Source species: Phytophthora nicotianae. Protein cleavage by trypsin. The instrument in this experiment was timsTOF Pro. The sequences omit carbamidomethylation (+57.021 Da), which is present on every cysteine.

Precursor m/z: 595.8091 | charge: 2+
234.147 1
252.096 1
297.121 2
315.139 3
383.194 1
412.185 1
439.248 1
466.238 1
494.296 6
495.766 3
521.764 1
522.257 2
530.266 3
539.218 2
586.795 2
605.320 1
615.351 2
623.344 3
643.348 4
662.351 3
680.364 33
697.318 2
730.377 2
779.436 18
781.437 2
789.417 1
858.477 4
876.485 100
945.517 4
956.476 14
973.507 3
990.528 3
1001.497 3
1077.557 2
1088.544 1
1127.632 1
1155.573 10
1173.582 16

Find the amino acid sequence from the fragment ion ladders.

At charge 2+, a precursor m/z of 595.8091 gives a neutral mass of 1189.604 Da.

With water plus a proton (19.018) as the starting point, the y ladder from the C-terminus reads:
y2 234.147: +215.129 = a gap consistent with K + S
y4 494.296: +260.149 = a gap consistent with F + L/I
y5 623.344: +129.048 = E
y6 680.364: +57.020 = G
y7 779.436: +99.072 = V
y8 876.485: +97.049 = P
y9 990.528: +114.043 = N
y10 1077.557: +87.029 = S
From the last y ion to the whole peptide (MH+): 113.05 = A with the terminal +42.01

Take a proton (1.007) as the start and read the b series from the N-terminus:
b(n) 412.185: +411.178 = an open gap
b(n) 697.318: +285.133 = a gap consistent with E + R, or V + W

From these steps alone: [Acetyl]-ASNPVGE<gap 260.149><gap 215.129>.

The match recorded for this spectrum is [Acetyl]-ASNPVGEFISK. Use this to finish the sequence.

FI weighs 260.152, for the gap of 260.149.
SK weighs 215.127, for the gap of 215.129.
Calculated mass 1189.598 Da; observed 1189.604 Da.

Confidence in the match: 99%
Peak assignments: 234.147 [y2], 494.296 [y4], 623.344 [y5], 680.364 [y6], 779.436 [y7], 876.485 [y8], 990.528 [y9], 495.766 [y9++], 1077.557 [y10], 412.185 [b4], 697.318 [b7], 662.351 [y6-H2O], 858.477 [y8-H2O], 973.507 [y9-NH3], 297.121 [b3-H2O], 586.795 [prec-H2O++], 383.194 [int PVGE], 530.266 [int PVGEF], 643.348 [int PVGEFI]